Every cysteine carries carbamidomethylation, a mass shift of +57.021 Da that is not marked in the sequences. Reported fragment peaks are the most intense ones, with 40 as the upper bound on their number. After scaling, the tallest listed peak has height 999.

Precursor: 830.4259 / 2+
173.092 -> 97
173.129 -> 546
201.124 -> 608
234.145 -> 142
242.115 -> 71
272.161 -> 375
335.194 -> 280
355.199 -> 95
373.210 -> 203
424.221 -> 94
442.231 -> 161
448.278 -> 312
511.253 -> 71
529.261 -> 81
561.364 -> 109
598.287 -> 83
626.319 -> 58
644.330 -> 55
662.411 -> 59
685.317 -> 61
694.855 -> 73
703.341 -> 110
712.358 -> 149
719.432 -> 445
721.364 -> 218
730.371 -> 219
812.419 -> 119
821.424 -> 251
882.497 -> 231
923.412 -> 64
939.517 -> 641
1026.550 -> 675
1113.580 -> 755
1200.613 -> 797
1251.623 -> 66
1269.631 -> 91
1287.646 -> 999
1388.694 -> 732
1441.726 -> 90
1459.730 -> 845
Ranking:
1. TVATSSSSGYGTILTSK (99%)
Molecular formula: C70H118N18O28 | Error: +0.6 ppm | Explained intensity: 92% | Cleavages seen: 14 of 16 | Organism: Ferrimicrobium acidiphilum | Precursor neutral mass: 1658.837 Da | Residues the ladder does not order: T1-V2, S16-K17
Fragment matches: y2 +SK = 234.15, y3 +T = 335.19, y4 +L = 448.28, y5 +I = 561.36, y6 +T = 662.41, y7 +G = 719.43, y8 +Y = 882.50, y9 +G = 939.52, y10 +S = 1026.55, y11 +S = 1113.58, y12 +S = 1200.61, y13 +S = 1287.65, y13++ = 644.33, y14 +T = 1388.69, y14++ = 694.86, y15 +A = 1459.73, y15++ = 730.37, b2 +TV = 201.12, b3 +A = 272.16, b4 +T = 373.21, y13-H2O = 1269.63, y15-H2O = 1441.73, y15-H2O++ = 721.36, b4-H2O = 355.20, b5-H2O = 442.23, b6-H2O = 529.26, b10-H2O = 923.41, a2 = 173.13, precursor-H2O++ = 821.42, int AT = 173.09

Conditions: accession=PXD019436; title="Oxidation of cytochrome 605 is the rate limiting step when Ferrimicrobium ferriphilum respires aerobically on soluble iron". The origin of the sample is Ferrimicrobium acidiphilum DSM 19497. Experimental condition: strain: DSM 19497; material: cells. Proteins were proteolysed with trypsin. Instrument and fragmentation method: Orbitrap Fusion, HCD.